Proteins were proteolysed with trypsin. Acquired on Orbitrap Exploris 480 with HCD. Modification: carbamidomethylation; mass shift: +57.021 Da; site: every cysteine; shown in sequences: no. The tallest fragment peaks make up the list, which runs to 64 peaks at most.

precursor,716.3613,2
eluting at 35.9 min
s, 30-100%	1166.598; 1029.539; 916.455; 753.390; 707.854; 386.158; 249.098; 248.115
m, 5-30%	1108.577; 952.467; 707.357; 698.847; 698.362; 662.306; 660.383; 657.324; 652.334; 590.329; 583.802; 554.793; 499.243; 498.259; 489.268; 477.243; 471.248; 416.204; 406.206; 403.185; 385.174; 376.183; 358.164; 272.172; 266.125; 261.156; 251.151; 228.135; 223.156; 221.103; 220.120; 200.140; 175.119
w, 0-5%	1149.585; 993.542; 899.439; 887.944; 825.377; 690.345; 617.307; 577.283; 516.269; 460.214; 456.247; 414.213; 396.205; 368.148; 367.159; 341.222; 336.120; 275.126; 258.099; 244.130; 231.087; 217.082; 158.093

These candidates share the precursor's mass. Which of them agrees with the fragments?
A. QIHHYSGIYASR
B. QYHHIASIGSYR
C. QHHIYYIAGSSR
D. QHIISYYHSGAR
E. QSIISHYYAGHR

Candidate C.

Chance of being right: 99%
Explained peaks: y1 at 175.119; y4 at 406.206; y5 at 477.243; y6 at 590.329; y7 at 753.390; y8 at 916.455; y9 at 1029.539; y10 at 1166.598; y10++ at 583.802; y11++ at 652.334; b2 at 266.125; b3 at 403.185; b4 at 516.269; y1-NH3 at 158.093; y5-NH3 at 460.214; b2-H2O at 248.115; b2-NH3 at 249.098; b3-H2O at 385.174; b3-NH3 at 386.158; b4-H2O at 498.259; b4-NH3 at 499.243; b5-NH3 at 662.306; b6-NH3 at 825.377; p-H2O++ at 707.357; p-NH3++ at 707.854; int. HI-CO at 223.156; int. HI at 251.151; int. HH at 275.126; int. HIY at 414.213